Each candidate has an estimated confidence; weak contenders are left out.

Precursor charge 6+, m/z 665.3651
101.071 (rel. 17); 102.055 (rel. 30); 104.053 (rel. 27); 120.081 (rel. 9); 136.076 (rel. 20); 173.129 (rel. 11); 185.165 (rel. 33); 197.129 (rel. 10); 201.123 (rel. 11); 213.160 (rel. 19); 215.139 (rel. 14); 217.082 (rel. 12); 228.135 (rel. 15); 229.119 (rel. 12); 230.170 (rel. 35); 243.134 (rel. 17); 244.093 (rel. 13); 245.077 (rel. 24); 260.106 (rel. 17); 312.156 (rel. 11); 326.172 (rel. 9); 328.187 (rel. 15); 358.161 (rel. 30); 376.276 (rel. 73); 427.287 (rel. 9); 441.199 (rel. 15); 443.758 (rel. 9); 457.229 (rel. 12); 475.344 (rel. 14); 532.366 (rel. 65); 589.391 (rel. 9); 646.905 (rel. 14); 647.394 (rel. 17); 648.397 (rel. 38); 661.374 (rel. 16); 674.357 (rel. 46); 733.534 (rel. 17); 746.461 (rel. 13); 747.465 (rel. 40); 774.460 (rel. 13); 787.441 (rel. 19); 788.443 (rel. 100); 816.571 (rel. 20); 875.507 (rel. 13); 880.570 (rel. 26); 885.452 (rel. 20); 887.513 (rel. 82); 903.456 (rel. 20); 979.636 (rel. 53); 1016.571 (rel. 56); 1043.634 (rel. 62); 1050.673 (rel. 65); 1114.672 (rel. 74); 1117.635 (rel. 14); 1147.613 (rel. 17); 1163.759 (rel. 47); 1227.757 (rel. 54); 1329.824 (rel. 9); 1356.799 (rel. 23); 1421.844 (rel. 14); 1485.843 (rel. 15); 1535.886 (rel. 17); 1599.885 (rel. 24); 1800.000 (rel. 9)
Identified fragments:
* 376.276 = y1
* 733.534 = y2
* 880.570 = y3
* 1043.634 = y4
* 1114.672 = y5
* 1227.757 = y6
* 1356.799 = y7
* 1485.843 = y8
* 1599.885 = y9
* 1800.000 = y11
* 213.160 = b2
* 328.187 = b3
* 457.229 = b4
* 816.571 = y3-CH4SO
* 979.636 = y4-CH4SO
* 1050.673 = y5-CH4SO
* 1163.759 = y6-CH4SO
* 1421.844 = y8-CH4SO
* 1535.886 = y9-CH4SO
* 185.165 = a2
* 358.161 = internal LDE
* 661.374 = internal SK[+229.1629]TD
* 101.071 = imm. Q
* 102.055 = imm. E
* 104.053 = imm. M
* 136.076 = imm. Y
* 230.170 = whole tag
Top hit: VLDELTLSK[+229.1629]TDLEMQIESLNEELAYM[+15.9949]K[+229.1629]K[+229.1629], good
Modifications: a TMT 6/10/11-plex tag on K9, oxidation on M26, a TMT 6/10/11-plex tag on K27 and a TMT 6/10/11-plex tag on K28
Elemental formula: C167[13C]12H299N36[15N]3O57S2
Precursor error: +0.4 ppm
Intensity explained: 50%
Bonds covered: 13 of 27
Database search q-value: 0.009
Protein match: Keratin, type I cytoskeletal 13 (KRT13, P13646)
Order not fixed by the main ion series: V1-L2, L5-E17, S18-L19

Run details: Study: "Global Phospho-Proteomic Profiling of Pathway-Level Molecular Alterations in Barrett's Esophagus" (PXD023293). Organism: Homo sapiens. Conditions of this sample: material: esophageal biopsy; multiplexed: Barrett's esophagus, paired adjacent normal and non-Barrett's control biopsies. Protein cleavage by trypsin. Mass spectrometer: Q Exactive HF-X. The software merged each recognised isotope cluster into one peak at charge 1.